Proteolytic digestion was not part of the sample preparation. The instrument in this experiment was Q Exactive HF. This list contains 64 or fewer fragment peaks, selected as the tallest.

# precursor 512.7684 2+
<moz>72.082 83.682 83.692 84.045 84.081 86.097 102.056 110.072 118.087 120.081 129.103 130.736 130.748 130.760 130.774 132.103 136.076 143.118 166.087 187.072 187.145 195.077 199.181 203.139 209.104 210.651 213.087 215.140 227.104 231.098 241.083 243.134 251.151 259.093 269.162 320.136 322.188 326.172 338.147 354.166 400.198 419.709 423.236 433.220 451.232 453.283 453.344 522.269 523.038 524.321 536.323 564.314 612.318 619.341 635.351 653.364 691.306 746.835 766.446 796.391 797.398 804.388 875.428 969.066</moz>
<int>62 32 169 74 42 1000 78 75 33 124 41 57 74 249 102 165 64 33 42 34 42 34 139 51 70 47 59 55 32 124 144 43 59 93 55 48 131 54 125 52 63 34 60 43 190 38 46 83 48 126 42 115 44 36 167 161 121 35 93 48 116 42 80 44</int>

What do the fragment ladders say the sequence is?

The 2+ precursor at m/z 512.7684 corresponds to a neutral mass of 1023.522 Da.

y ladder (C-terminus first), start = water + proton (19.018):
y1 132.103: +113.085 = L/I
y2 203.139: +71.036 = A
y4 453.283: +250.144 = possibly H + L/I (order not shown)
y5 524.321: +71.038 = A
y6 653.364: +129.043 = E
y7 766.446: +113.082 = L/I
Subtracting the last y ion from MH+: 258.08 = tentatively E + E

Together the steps give [258.08]LEA[250.144]AL, with each open stretch written as its mass. Mass does not tell L from I, so L stands for either.

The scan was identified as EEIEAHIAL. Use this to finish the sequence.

EE weighs 258.085, for the gap of 258.08.
HI weighs 250.143, for the gap of 250.144.
Whole peptide: calculated 1023.524 Da, measured 1023.522.

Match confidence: 99%
Peak annotations:
86.10 → immonium L/I
451.23 → internal IEAH
635.35 → y6-H2O
132.10 → y1
653.36 → y6
241.08 → b2-H2O
322.19 → internal AHI
524.32 → y5
338.15 → internal EAH
231.10 → a2
691.31 → b6-H2O
259.09 → b2
766.45 → y7
875.43 → b8-H2O
102.06 → a1
110.07 → immonium H
84.05 → immonium E-H2O
209.10 → internal AH
251.15 → internal HI
215.14 → internal EI-CO
354.17 → b3-H2O
203.14 → y2
320.14 → internal EAH-H2O
243.13 → internal EI
804.39 → b7-H2O
453.28 → y4